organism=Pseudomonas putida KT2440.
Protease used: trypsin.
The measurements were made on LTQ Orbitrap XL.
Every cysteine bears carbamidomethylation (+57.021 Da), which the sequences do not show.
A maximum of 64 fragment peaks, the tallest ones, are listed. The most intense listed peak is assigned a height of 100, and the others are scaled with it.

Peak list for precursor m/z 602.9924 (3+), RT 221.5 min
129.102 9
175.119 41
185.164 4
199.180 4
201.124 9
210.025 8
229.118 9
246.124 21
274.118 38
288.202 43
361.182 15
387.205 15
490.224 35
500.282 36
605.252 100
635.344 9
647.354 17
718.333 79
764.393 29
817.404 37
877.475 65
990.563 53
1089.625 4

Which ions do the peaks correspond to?
175.119 (y_1 +R) | 361.182 (y_3 +AD) | 490.224 (y_4 +E) | 605.252 (y_5 +D) | 718.333 (y_6 +L) | 817.404 (y_7 +V) | 635.344 (b_6) | 764.393 (b_7 +E) | 877.475 (b_8 +I) | 990.563 (b_9 +L) | 1089.625 (b_10 +V) | 201.124 (internal DL-CO) | 229.118 (internal DL)

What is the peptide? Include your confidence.
VDLAHVEILVLDEADR
Confidence: very high

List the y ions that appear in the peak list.
y1, y3, y4, y5, y6 and y7.